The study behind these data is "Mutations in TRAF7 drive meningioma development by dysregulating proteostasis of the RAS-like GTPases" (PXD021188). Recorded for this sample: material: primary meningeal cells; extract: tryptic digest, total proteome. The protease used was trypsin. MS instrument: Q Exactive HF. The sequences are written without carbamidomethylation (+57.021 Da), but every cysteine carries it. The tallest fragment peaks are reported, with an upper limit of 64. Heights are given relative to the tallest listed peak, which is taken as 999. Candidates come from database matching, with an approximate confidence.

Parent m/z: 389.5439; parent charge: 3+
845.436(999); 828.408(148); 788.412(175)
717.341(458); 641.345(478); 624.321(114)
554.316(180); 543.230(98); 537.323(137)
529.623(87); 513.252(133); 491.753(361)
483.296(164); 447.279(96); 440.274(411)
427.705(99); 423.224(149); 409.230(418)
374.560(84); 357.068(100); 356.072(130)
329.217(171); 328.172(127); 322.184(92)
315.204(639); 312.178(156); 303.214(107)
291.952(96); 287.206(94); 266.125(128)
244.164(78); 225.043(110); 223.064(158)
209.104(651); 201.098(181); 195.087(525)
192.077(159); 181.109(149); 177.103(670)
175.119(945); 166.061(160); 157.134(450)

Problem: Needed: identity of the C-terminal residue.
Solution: K, that is, lysine.

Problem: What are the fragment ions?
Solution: y2 at 303.214; y3 at 440.274; y4 at 554.316; y5 at 641.345; y6 at 788.412; y7 at 845.436; y7²⁺ at 423.224; y8²⁺ at 491.753; y8³⁺ at 328.172; b3 at 322.184; y5-NH3 at 624.321; y5-H2O²⁺ at 312.178; y7-NH3 at 828.408; a2 at 157.134; internal-AHG at 266.125

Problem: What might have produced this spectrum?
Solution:
  LAHGFSNHRK 99%